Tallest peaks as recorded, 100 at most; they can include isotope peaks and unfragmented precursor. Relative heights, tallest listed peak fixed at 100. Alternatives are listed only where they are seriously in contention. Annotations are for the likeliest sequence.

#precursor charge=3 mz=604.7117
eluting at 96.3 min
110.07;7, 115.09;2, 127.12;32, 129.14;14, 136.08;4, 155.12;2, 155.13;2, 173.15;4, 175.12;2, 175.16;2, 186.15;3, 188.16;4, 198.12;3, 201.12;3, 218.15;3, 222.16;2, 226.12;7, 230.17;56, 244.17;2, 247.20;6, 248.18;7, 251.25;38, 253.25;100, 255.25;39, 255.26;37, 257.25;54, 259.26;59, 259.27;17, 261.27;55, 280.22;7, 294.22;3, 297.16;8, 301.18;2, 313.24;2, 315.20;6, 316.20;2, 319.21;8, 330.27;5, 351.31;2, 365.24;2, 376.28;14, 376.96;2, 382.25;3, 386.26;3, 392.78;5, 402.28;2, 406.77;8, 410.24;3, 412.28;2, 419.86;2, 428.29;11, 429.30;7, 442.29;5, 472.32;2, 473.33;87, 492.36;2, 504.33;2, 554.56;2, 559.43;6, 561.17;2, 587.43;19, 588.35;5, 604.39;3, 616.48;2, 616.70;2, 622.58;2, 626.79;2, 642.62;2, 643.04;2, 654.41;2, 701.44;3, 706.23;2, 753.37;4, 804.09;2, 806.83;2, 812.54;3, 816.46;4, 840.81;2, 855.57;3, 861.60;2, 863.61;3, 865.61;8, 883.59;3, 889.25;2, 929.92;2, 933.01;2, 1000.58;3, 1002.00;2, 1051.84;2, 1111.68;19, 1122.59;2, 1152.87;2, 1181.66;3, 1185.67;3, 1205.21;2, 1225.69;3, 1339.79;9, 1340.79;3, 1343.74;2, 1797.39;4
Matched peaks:
* 127.12 = reporter
* 129.14 = reporter
* 230.17 = tag ion
* 294.22 = b1^2
* 297.16 = internal PQA
* 376.28 = y1
* 406.77 = b3^2
* 410.24 = internal PQAI
* 442.29 = b4^2
* 473.33 = y2
* 559.43 = a1
* 587.43 = b1
* 588.35 = y3
* 701.44 = y4
* 812.54 = b3
* 816.46 = y5
* 855.57 = a4
* 883.59 = b4
* 1000.58 = y7
* 1111.68 = b6
* 1225.69 = y9
* 1339.79 = b8
* 1340.79 = b8 M+1
Likeliest peptide: (+229.16)-K(+229.16)PQAIDLDPK(+229.16)
Confidence: 0.99
Next best: none in contention
Calculated monoisotopic mass: 1811.1125 Da; Error: +0.4 ppm; Bonds covered: 8 of 9; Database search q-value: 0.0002; Observed mass: 1811.113 Da; Order not shown by the fragments: P2-Q3

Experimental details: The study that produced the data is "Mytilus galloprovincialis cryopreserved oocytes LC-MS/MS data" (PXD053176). The material is from Mytilus galloprovincialis. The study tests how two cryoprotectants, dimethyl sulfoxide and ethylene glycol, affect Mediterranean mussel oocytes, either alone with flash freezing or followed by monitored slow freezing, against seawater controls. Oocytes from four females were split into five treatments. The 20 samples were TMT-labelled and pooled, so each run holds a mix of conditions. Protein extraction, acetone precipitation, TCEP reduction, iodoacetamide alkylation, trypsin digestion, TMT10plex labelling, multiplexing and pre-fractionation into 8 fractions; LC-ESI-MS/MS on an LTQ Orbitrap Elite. Recorded for this sample: material: oocytes; multiplexed conditions: seawater control, DMSO 1.5 M, ethylene glycol 1.5 M, each cryoprotectant with flash freezing or monitored slow freezing; fraction: 6. Proteolysis was carried out with trypsin. Which instrument? LTQ Orbitrap Elite.